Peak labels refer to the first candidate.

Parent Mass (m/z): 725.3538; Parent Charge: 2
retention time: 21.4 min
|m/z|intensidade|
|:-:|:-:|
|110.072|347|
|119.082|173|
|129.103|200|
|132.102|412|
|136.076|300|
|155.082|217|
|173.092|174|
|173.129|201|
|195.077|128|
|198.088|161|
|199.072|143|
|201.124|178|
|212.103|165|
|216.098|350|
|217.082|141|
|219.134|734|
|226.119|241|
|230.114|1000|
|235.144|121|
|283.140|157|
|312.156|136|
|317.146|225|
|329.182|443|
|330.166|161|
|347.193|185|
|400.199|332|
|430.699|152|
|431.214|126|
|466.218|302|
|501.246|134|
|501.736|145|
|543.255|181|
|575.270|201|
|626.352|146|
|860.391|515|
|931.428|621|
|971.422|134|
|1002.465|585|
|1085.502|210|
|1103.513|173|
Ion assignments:
m/z 132.102: y1 +L
m/z 219.134: y2 +S
m/z 347.193: y3 +Q
m/z 400.199: b3 +YVH
m/z 501.246: b4 +T
m/z 860.391: b9
m/z 430.699: b9^2+
m/z 931.428: b10 +A
m/z 466.218: b10^2+
m/z 1002.465: b11 +A
m/z 501.736: b11^2+
m/z 1103.513: b12 +T
m/z 201.124: y2-18
m/z 329.182: y3-18
m/z 330.166: y3-17
m/z 431.214: y4-17
m/z 1085.502: b12-18
m/z 543.255: b12-18^2+
m/z 235.144: a2
m/z 155.082: AT-18 internal
m/z 173.092: AT internal
m/z 198.088: QS-18 internal
m/z 212.103: TQ-18 internal
m/z 216.098: QS internal
m/z 230.114: TQ internal
m/z 317.146: TQS internal
m/z 110.072: imm H
m/z 136.076: imm Y
Rank 1: YVHTGSSGAAATQSL (confident)
Error: +2.4 ppm | Bond coverage: 8 of 14 | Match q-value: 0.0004 | Protein match: Fructose-bisphosphate aldolase B (Aldob, Q91Y97) | Position in protein: 343-357 | Taxon: Mus musculus | Precursor neutral mass: 1448.693 Da | Residues the ladder does not order: Y1-H3, G5-A9

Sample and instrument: Organism of origin: Mus musculus. Enzyme: none (no digestion step). The experiment used HCD for fragmentation.